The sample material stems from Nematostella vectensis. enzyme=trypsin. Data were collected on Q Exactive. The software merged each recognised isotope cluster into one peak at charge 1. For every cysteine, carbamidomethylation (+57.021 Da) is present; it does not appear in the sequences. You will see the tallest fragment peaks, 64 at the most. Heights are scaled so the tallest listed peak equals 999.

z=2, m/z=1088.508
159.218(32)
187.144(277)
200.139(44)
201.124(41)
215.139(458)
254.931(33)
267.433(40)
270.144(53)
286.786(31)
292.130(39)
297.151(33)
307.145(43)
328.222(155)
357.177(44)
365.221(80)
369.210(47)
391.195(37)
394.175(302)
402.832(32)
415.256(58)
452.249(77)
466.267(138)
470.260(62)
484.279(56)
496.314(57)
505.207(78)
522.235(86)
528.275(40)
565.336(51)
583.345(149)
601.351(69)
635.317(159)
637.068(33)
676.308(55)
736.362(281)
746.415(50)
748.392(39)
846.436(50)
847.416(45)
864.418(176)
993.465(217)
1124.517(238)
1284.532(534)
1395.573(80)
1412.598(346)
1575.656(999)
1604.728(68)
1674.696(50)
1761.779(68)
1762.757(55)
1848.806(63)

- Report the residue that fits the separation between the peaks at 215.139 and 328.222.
  The two peaks differ by 113.083; this matches leucine or isoleucine (L/I), residue mass 113.084.

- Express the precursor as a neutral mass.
  A neutral mass of 2175.001 Da follows from (m/z − 1.00728) × 2.

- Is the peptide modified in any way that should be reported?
  No, none to report.

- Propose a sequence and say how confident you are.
    TLLSSVYQCMEQTLQSCK | 0.99

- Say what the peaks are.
  - y12, 1575.656
- y10, 1284.532
- b2, 215.139
- y11, 1412.598
- y3, 394.175
- y6, 736.362
- a2, 187.144
- y9, 1124.517
- y8, 993.465
- y7, 864.418
- y5, 635.317
- b3, 328.222
- b6-H2O, 583.345
- y4, 522.235
- y11-NH3, 1395.573
- y4-NH3, 505.207
- b6, 601.351
- y14, 1761.779
- y15, 1848.806
- b4, 415.256
- b5-H2O, 484.279
- y13, 1674.696
- b7-H2O, 746.415
- y2, 307.145
- int LS, 201.124
- int YQ, 292.130
- int VYQ, 391.195

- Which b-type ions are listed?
  b2, b3, b4 and b6.

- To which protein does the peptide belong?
  Probable glycerol kinase (NEMVEDRAFT_v1g213886, A7SKX9), residues 57 to 74; the same sequence is also encoded elsewhere (other genes: 1).

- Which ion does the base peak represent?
  That's y12 at m/z 1575.656, in other words the last 12 residues (YQCMEQTLQSCK), charge 1+.